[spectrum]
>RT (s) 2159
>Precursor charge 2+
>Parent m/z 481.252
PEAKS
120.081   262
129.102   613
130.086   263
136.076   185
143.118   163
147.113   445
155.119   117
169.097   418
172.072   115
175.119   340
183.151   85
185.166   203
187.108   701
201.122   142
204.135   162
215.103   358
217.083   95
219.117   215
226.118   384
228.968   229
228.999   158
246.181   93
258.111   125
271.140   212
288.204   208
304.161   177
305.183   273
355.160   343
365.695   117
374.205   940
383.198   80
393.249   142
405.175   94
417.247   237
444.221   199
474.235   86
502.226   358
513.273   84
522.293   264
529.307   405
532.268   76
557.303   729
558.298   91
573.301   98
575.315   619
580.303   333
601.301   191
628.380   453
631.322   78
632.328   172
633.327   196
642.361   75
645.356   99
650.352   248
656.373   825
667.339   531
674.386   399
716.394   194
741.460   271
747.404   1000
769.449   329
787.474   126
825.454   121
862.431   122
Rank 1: VDPQEFVK [99%]
PTMs: none | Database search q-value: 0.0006 | Measured neutral mass: 960.489 Da | Residues the ladder does not order: none
Fragment annotation: 120.081 Imm-F, 129.102 y1-H2O, 130.086 y1-NH3, 147.113 y1, 187.108 a2, 215.103 b2, 246.181 y2, 355.160 internal PQE, 365.695 y6-NH3++, 374.205 y6++, 393.249 y3, 405.175 internal QEF, 522.293 y4, 601.301 internal PQEFV, 633.327 y5-NH3, 650.352 y5, 747.404 y6, 862.431 y7

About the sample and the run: Experimental condition: organism: Metallosphaera javensis; material: whole cells; treatment: none (host monoculture). Cleaved with trypsin. Acquisition: HCD on Orbitrap Exploris 480.